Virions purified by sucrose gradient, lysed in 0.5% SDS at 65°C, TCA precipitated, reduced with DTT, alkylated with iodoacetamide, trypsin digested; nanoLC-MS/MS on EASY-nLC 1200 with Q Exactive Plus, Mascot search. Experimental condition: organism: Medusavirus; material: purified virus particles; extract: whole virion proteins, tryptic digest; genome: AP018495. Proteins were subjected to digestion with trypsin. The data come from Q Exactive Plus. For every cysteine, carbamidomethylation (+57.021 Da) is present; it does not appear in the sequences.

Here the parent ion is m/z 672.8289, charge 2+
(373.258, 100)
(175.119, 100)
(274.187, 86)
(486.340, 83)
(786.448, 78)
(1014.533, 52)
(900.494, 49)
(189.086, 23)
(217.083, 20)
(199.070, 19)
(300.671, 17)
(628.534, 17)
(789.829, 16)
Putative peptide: DTNNNNGEIVVR (confident)
Modifications: none; Monoisotopic mass: 1343.6430 Da; Error: +0.2 ppm; Explained intensity: 92%; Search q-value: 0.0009; Observed mass: 1343.643 Da; Order taken from the database: D1-T2, N6-E8
Assignments: 175.119 = y1 | 274.187 = y2 | 373.258 = y3 | 486.340 = y4 | 786.448 = y7 | 900.494 = y8 | 1014.533 = y9 | 217.083 = b2 | 199.070 = b2-H2O | 189.086 = a2